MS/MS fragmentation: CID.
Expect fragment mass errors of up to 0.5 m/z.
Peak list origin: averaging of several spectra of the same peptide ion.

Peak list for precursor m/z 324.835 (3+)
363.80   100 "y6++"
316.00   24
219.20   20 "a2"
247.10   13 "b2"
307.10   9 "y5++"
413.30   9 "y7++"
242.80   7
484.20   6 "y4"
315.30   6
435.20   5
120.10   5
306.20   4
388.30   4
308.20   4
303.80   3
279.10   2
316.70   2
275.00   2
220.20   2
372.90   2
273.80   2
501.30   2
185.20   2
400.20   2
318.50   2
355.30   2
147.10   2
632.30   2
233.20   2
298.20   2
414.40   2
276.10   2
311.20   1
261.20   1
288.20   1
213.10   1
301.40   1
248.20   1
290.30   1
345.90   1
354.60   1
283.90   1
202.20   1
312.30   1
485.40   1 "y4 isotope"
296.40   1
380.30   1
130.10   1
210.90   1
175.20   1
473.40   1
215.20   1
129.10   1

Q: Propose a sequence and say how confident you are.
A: FVLEGHDR, probability 99%